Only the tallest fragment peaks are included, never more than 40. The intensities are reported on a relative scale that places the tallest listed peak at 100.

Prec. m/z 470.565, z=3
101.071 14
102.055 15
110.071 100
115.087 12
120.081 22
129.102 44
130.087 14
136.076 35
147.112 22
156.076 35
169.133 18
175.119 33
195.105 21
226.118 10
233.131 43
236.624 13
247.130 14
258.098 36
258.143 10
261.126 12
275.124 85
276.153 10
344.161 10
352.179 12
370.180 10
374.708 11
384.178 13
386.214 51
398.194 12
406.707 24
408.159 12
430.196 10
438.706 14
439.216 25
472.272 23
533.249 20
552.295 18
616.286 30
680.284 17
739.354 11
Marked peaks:
147.112,y1
276.153,y2
439.216,y3
552.295,y4
275.124,b2
129.102,y1-H2O
130.087,y1-NH3
258.143,y2-H2O
247.130,a2
101.071,immonium Q
102.055,immonium E
110.071,immonium H
136.076,immonium Y
First choice: HHPQTQEIYEK
Estimated probability: 99%
Calculated monoisotopic mass: 1408.6735 Da
Intensity explained: 43%
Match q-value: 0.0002
Order taken from the database: P3-E7

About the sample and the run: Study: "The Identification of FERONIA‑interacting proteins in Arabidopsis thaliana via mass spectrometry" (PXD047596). Material from Arabidopsis thaliana was analysed. Peptides were generated by digestion with trypsin. How were the spectra acquired? On Q Exactive HF-X, using HCD.